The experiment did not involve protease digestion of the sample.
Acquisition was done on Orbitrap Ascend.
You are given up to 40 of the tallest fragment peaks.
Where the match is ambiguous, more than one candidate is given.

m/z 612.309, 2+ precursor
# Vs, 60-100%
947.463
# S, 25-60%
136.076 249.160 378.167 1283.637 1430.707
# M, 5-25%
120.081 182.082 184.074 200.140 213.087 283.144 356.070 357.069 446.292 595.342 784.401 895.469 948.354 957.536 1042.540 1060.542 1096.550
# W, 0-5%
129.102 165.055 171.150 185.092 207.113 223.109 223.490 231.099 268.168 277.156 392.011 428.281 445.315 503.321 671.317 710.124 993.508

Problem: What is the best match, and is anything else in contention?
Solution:
1. YIYIRGEFY - 99%

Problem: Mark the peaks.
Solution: 947.463 = y7, 136.076 = immonium Y, 249.160 = a2, 120.081 = immonium F, 784.401 = y6, 1060.542 = y8, 182.082 = y1, 1042.540 = b8, 895.469 = b7, 671.317 = y5, 277.156 = b2

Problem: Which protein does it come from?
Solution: NADH dehydrogenase [ubiquinone] flavoprotein 1, mitochondrial (NDUFV1, P49821), residues 155 to 163.

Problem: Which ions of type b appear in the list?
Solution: b2, b7 and b8.

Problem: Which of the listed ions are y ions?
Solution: y1, y5, y6, y7 and y8.